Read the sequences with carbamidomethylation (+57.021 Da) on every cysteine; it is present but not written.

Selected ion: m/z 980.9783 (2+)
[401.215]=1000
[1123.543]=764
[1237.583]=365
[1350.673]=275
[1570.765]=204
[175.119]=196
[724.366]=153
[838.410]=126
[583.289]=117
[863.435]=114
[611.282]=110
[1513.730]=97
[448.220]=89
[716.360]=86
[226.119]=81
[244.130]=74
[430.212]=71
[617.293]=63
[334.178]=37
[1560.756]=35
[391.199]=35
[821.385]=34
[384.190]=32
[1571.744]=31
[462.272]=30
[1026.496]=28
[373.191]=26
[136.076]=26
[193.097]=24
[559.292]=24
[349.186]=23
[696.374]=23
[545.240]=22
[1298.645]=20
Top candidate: FDKGYINPYFVTDPER - 50%; or FDKGYLNPYFVTDPER - 50%
Leucine and isoleucine cannot be told apart here.
Neutral mass: 1959.942 Da
What each peak is, taking the likeliest candidate: 175.12 -> y1+ | 401.22 -> y3+ | 617.29 -> y5+ | 716.36 -> y6+ | 863.44 -> y7+ | 1026.50 -> y8+ | 1123.54 -> y9+ | 1237.58 -> y10+ | 1350.67 -> y11+ | 1513.73 -> y12+ | 1570.77 -> y13+ | 391.20 -> b3+ | 448.22 -> b4+ | 611.28 -> b5+ | 724.37 -> b6+ | 838.41 -> b7+ | 1560.76 -> b13+ | 384.19 -> y3-NH3+ | 373.19 -> b3-H2O+ | 430.21 -> b4-H2O+ | 821.39 -> b7-NH3+ | 583.29 -> a5+ | 696.37 -> a6+ | 244.13 -> internal-DK | 334.18 -> internal-GYI | 349.19 -> internal-KGY | 462.27 -> internal-KGYI | 136.08 -> imm. Y

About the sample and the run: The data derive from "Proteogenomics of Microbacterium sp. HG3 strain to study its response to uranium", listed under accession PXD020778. The sample was sourced from Microbacterium sp. Recorded for this sample: strain: HG3. The digestion used trypsin. Acquisition instrument: Q Exactive HF.